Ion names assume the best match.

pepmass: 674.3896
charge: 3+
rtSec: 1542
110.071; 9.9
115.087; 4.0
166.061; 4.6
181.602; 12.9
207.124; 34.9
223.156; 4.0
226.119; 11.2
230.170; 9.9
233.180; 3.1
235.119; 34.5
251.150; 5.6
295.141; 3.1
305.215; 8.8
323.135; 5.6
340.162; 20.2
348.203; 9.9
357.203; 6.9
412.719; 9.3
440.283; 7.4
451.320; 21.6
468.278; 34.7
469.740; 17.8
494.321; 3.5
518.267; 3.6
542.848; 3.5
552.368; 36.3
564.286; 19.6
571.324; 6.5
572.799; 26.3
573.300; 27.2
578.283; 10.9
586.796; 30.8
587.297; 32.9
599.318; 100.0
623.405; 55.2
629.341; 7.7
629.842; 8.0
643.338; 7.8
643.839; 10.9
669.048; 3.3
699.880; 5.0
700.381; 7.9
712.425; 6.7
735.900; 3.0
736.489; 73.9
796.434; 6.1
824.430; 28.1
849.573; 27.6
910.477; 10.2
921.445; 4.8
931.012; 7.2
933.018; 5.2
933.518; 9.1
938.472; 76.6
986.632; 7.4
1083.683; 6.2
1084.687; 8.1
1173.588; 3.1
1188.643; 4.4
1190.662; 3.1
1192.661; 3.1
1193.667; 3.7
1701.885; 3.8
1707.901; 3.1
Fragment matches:
mz,ion
110.071,imm(H)
207.124,int. PH-CO
223.156,int. HI-CO
226.119,int. PQ
235.119,int. PH
251.150,int. HI
305.215,whole tag
340.162,int. PQN
348.203,int. PHI
440.283,a1
451.320,y1
468.278,b1
552.368,y2
571.324,a2
578.283,b7-NH3²⁺
586.796,b7²⁺
587.297,b7²⁺ iso1
599.318,b2
623.405,y3
643.338,b8²⁺
643.839,b8²⁺ iso1
699.880,b9²⁺
700.381,b9²⁺ iso1
736.489,y4
796.434,a4
824.430,b4
849.573,y5
910.477,a5
921.445,b5-NH3
938.472,b5
986.632,y6
1083.683,y7
1084.687,y7 iso1
Candidate peptides:
#1 [TMTpro]-YMPQNPHIIATK[TMTpro]	0.99
Elemental formula: C80[13C]14H151N19[15N]4O23S | Matched intensity: 76% | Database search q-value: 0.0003 | Taxon: Mus musculus | Measured neutral mass: 2020.147 Da | Residues the ladder does not order: P3-Q4

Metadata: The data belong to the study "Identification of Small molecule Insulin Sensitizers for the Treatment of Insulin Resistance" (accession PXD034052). The sample originates from Mus musculus. Proteolytic enzyme: trypsin. MS2 spectra: HCD, acquired on Orbitrap Eclipse.